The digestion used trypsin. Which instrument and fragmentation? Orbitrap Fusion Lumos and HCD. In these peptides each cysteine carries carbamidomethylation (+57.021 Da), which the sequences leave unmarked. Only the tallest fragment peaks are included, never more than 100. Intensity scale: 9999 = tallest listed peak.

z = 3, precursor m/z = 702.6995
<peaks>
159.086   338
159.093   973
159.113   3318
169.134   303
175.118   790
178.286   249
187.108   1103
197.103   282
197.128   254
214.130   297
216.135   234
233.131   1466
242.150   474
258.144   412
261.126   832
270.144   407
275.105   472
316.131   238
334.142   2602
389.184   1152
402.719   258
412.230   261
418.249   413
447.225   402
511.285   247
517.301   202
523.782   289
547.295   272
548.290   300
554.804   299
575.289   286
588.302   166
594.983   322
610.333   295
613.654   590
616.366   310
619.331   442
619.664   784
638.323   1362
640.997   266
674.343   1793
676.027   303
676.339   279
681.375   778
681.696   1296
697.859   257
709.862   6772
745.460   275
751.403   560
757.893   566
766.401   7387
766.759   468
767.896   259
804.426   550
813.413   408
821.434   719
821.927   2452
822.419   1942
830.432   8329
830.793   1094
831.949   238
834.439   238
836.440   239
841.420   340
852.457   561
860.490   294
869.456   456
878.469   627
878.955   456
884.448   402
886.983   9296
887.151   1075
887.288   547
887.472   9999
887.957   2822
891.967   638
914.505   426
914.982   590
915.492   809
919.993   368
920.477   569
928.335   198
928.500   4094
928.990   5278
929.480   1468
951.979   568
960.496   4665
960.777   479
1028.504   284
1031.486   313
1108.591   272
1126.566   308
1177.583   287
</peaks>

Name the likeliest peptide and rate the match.
#1 SVM(ox)LQIAATELEKEESRR | almost certain

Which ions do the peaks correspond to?
a2 (159.113) | y1 (175.118) | b2 (187.108) | internal M(ox)L-28 (233.131) | internal LQ (242.150) | internal EK (258.144) | internal M(ox)L (261.126) | b3-64 (270.144) | b3-18 (316.131) | b3 (334.142) | internal M(ox)LQ (389.184) | y6(2+) (402.719) | y3 (418.249) | b4 (447.225) | b5-64 (511.285) | y8(2+) (523.782) | y4 (547.295) | b5 (575.289) | y9(2+) (588.302) | y11(2+) (674.343) | y5 (676.339) | y12(2+) (709.862) | y13-17(2+) (757.893) | y13(2+) (766.401) | y6 (804.426) | b8-17 (813.413) | y14-18(2+) (821.434) | y14-17(2+) (821.927) | b8 (830.432) | y15-17(2+) (878.469) | y15(2+) (886.983) | y16-64(2+) (928.500) | y16-17(2+) (951.979) | y16(2+) (960.496)
Probable co-eluting peptide: GRPTPEITWSKEEGEFTDKVQIEK/4 at m/z 701.86, with b2 (214.130) | b4 (412.230) | y5 (616.366) | b6 (638.323) | b7 (751.403) | b8 (852.457)